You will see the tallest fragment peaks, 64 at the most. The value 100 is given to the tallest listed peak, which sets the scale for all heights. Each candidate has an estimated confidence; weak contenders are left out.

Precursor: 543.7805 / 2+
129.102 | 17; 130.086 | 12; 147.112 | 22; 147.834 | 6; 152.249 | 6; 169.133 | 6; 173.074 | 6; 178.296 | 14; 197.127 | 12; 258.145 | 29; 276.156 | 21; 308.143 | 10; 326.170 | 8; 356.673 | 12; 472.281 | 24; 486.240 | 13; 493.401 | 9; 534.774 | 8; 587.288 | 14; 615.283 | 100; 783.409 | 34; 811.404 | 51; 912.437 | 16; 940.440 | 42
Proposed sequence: RASNGEPVEK
Conf.: 0.98
Modified residues: none | Elemental formula: C44H75N15O17 | Error: -0.1 ppm | Share of listed intensity explained: 92% | Bonds covered: 5 of 9 | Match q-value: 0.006 | Protein's organism: Mus musculus | Observed mass: 1085.546 Da
Fragment assignments:
- 129.10: y1-H2O
- 130.09: y1-NH3
- 147.11: y1
- 169.13: int(PV-CO)
- 197.13: int(PV)
- 258.15: y2-H2O
- 276.16: y2
- 308.14: b6++
- 326.17: int(EPV)
- 356.67: b7++
- 472.28: y4
- 486.24: b5
- 534.77: prec-H2O++
- 587.29: a6
- 615.28: b6
- 783.41: a8
- 811.40: b8
- 912.44: y9-H2O
- 940.44: b9

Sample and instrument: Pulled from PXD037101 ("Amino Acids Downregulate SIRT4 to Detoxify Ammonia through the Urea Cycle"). The specimen is from Mus musculus. The study asks how amino acids regulate ammonia removal and shows that SIRT4 removes lysine carbamylation from ornithine transcarbamylase (OTC K307) to inactivate it. These two runs are carbamyl-lysine-enriched peptide analyses of mouse liver, used to screen for carbamylated proteins. Cleavage enzyme: trypsin. Fragment spectra were generated by HCD and measured on Orbitrap Fusion Lumos.